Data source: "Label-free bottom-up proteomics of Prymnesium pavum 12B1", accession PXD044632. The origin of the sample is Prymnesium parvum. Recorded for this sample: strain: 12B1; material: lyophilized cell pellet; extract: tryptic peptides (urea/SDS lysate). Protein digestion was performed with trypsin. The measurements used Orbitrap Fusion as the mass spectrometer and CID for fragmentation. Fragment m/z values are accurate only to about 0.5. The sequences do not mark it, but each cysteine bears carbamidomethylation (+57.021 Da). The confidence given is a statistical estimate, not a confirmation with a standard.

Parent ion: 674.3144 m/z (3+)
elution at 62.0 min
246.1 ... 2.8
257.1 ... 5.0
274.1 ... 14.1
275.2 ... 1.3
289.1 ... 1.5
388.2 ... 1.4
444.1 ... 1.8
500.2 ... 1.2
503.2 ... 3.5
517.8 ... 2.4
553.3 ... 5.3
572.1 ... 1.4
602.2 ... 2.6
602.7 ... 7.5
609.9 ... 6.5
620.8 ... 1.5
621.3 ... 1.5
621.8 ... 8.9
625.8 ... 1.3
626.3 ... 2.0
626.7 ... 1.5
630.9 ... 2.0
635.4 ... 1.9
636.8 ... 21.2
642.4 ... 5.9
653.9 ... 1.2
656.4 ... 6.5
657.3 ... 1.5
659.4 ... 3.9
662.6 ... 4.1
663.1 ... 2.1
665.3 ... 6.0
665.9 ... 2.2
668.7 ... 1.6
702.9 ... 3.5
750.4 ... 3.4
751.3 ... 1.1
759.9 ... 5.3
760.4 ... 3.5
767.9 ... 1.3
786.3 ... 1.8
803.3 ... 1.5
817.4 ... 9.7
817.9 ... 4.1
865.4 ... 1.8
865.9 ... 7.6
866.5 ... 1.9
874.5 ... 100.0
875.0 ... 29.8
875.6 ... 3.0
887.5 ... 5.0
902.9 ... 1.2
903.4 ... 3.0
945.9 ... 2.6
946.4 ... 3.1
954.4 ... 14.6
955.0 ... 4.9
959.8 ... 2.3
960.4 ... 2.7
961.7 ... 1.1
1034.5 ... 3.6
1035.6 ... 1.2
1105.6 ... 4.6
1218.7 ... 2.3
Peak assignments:
874.5	y16++
636.8	b11++ or y17+++
954.4	y17++
274.1	b2
817.4	y15++
609.9	y11++
759.9	y14++
553.3	y10++
887.5	y8
1105.6	y10
659.4	y12++
1034.5	y9
503.2	b4
702.9	y13++
750.4	y7
246.1	a2
517.8	y9++
1218.7	y11
1035.6	y9 13C
751.3	y7 13C
Interpretation: LCNDNSVIAFHDNSSSIK (confidence 0.99)
Modified residues: only the fixed ones
Chemical formula: C84H133N25O31S
Calculated monoisotopic mass: 2019.9320 Da
Precursor mass error: -5.3 ppm
From protein: phosphoribosylformylglycinamidine synthase (AB1Y20_008975, A0AB34K323)
Species: Prymnesium parvum
Precursor neutral mass: 2019.921 Da